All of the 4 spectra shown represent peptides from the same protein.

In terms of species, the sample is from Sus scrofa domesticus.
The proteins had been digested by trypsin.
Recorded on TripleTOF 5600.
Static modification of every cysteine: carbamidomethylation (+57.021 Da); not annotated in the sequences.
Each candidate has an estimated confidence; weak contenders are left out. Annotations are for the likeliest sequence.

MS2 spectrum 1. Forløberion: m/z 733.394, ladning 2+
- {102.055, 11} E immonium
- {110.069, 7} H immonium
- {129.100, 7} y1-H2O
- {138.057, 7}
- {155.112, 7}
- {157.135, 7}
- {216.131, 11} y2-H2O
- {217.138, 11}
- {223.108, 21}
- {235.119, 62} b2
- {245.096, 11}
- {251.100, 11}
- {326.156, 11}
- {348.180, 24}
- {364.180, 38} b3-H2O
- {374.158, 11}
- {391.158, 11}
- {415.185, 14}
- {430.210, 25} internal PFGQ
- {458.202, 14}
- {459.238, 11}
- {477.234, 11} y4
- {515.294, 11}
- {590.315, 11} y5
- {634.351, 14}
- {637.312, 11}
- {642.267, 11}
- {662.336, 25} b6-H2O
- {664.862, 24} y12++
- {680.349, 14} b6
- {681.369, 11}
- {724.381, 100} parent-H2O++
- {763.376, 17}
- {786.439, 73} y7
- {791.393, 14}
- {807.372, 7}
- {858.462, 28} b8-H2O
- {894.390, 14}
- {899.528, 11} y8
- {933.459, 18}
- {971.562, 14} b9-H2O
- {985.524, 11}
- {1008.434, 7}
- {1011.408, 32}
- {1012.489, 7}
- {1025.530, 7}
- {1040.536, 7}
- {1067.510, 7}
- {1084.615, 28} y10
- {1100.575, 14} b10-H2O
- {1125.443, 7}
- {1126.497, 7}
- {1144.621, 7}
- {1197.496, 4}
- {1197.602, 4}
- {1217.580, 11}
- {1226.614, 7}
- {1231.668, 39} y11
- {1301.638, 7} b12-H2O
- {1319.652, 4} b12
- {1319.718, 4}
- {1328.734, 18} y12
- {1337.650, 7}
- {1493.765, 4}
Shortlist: {"HPFGQIPVLENSK": "99%"}

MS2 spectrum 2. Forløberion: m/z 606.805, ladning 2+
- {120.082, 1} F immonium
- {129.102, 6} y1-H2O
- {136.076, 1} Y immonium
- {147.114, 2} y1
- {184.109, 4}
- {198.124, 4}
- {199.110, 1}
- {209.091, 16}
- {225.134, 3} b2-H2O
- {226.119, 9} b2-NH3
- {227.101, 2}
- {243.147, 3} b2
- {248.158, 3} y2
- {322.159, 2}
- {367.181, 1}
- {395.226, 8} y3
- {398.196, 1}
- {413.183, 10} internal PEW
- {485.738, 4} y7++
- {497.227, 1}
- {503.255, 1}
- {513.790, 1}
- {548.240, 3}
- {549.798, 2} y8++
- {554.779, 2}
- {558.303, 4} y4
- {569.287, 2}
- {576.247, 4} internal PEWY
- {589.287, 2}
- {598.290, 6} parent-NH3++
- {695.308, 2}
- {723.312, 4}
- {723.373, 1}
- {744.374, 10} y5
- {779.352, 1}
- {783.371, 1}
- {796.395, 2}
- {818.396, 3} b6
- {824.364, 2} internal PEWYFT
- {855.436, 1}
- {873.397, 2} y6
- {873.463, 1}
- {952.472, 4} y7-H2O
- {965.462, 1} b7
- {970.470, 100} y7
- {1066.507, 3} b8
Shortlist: {"NKPEWYFTK": "99%"}

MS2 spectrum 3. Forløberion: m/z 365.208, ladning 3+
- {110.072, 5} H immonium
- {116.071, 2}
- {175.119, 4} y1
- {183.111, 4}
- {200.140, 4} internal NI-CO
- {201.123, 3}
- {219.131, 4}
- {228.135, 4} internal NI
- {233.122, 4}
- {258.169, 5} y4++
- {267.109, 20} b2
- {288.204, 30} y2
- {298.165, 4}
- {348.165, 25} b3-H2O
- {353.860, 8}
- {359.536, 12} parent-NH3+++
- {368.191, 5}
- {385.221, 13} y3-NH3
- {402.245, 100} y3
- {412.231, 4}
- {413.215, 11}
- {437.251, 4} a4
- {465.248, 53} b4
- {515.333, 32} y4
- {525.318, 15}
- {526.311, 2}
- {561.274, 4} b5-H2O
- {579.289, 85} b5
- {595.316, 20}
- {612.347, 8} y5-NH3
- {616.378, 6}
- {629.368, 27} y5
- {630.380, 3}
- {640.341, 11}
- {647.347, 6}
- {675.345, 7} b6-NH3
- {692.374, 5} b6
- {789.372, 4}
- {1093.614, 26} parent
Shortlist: {"HEVVNINLR": "99%"}

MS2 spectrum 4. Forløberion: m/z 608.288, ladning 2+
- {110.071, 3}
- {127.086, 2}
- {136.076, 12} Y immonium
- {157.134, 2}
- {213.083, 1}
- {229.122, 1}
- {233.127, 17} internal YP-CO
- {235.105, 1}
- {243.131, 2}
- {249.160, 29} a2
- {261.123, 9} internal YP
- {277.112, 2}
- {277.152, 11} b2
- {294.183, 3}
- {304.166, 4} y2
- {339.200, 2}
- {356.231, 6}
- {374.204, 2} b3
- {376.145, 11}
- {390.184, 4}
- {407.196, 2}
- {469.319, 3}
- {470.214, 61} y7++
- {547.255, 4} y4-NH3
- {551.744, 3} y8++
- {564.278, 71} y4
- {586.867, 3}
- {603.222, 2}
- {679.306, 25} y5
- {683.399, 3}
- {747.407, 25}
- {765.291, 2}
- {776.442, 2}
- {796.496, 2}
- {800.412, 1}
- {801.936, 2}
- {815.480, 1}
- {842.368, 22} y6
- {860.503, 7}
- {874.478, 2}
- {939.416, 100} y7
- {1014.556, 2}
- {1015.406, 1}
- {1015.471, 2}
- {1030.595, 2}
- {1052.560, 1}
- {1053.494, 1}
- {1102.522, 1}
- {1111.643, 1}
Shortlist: {"LYPYDPYER": "99%"}

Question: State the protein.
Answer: Glutathione S-transferase omega (GSTO2, A0A8D0NJ13).

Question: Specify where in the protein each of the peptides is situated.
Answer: HEVVNINLR (49-57), NKPEWYFTK (58-66), HPFGQIPVLENSK (67-79), LYPYDPYER (102-110).

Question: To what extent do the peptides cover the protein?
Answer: covered=40; length=244 residues; coverage=16%